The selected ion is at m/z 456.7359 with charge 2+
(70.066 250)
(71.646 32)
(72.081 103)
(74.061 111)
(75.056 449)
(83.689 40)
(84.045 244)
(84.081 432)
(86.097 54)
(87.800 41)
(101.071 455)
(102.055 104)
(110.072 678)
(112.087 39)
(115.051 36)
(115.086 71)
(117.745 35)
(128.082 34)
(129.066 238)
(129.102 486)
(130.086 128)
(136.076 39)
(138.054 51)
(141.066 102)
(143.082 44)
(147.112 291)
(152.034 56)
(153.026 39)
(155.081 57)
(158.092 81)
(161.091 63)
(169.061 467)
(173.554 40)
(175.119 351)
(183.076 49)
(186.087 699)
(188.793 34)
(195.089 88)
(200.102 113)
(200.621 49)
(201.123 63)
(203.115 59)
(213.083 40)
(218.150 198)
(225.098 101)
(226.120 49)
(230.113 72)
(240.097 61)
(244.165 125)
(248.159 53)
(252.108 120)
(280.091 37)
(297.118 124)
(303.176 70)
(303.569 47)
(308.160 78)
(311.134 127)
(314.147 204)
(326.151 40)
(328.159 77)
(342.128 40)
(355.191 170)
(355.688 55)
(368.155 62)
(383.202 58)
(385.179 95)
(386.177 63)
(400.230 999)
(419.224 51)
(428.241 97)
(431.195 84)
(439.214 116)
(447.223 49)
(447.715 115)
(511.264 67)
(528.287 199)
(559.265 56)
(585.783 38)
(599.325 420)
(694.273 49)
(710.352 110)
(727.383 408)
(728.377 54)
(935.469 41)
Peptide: GQQAQPQR (firm, 99%)
Modified residues: none
Backbone bonds with an ion: 6 of 7
Species: Bos taurus
Stretches of unproven order: G1-Q2
Annotated peaks: [(70.066, "immonium P"), (84.045, "immonium Q-NH3"), (101.071, "immonium Q"), (112.087, "immonium R-NH3"), (158.092, "a2"), (169.061, "b2-NH3"), (175.119, "y1"), (186.087, "b2"), (297.118, "b3-NH3"), (303.176, "y2"), (314.147, "b3"), (328.159, "int. QQA"), (368.155, "b4-NH3"), (383.202, "y3-NH3"), (385.179, "b4"), (400.230, "y3"), (511.264, "y4-NH3"), (528.287, "y4"), (599.325, "y5"), (710.352, "y6-NH3"), (727.383, "y6")]

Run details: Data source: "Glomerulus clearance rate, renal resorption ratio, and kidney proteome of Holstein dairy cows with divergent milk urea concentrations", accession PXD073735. Organism(s): Bos taurus. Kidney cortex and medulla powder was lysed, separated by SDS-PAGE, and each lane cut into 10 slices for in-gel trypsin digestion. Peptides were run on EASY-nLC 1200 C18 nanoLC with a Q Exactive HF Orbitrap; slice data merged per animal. Experimental condition: strain: German Holstein; material: kidney cortex and medulla; medium: total mixed ration, 15% crude protein. Protease used: trypsin. Acquisition instrument: Q Exactive HF.